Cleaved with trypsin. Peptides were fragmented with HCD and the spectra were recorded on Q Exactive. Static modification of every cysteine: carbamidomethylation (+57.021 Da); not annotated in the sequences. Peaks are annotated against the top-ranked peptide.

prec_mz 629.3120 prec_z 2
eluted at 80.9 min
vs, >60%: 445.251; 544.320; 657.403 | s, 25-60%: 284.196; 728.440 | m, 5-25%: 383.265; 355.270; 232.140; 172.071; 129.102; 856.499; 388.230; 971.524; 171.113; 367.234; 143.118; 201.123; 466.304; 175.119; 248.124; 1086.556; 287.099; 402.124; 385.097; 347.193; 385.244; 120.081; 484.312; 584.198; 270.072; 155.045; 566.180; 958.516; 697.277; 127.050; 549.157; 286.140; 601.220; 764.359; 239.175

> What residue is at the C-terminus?
R, that is, arginine.

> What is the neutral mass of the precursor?
Multiplying (m/z − 1.00728) by 2 gives a neutral mass of 1256.609 Da.

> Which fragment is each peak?
175.119  y1 +R
232.140  y2 +G
388.230  y4 +GV
445.251  y5 +G
544.320  y6 +V
657.403  y7 +L
728.440  y8 +A
856.499  y9 +Q
971.524  y10 +D
1086.556  y11 +D
172.071  b2 +GN
287.099  b3 +D
402.124  b4 +D
601.220  b6 +QA
155.045  b2-NH3
270.072  b3-NH3
385.097  b4-NH3
584.198  b6-NH3
697.277  b7-NH3
284.196  int. ALV

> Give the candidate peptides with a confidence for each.
GNDDQALVGGVGR
Match probability: 99%
Other possibilities: nothing close

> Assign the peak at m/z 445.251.
The signal at m/z 445.251 corresponds to y5, namely the last 5 residues (GGVGR), charge 1+.

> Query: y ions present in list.
y1, y2, y4, y5, y6, y7, y8, y9, y10 and y11.